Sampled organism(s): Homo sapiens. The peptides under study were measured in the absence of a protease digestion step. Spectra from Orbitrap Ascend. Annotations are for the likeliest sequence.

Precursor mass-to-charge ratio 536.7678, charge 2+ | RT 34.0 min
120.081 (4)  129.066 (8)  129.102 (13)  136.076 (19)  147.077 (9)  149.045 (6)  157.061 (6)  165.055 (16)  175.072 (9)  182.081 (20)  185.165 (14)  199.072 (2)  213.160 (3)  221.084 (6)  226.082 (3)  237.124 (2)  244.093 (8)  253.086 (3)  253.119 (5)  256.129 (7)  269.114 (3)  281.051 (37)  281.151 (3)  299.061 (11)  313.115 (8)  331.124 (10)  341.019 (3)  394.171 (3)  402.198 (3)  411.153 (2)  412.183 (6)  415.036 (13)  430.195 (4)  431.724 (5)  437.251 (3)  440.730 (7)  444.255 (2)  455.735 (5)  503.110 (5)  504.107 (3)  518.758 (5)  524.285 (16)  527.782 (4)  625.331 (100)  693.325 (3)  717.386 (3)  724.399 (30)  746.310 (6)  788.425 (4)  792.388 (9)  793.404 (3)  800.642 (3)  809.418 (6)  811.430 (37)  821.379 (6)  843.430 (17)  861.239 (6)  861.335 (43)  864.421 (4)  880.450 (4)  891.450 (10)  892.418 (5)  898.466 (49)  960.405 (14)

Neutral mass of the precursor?
(m/z − 1.00728) × 2 = 1071.521 Da.

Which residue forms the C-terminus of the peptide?
Tyrosine, Y.

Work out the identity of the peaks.
625.331: y5, 898.466: y8, 811.430: y7, 724.399: y6, 182.081: y1, 136.076: immonium Y, 524.285: y4, 891.450: b9, 331.124: b4-18, 147.077: a2, 792.388: b8, 175.072: b2, 244.093: b3-18, 440.730: y8-18(2+), 157.061: b2-18, 880.450: y8-18, 430.195: b5-18, 281.151: y2, 437.251: y3, 444.255: int(VTSR)

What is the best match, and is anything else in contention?
SSSSVTSRVY (near certain)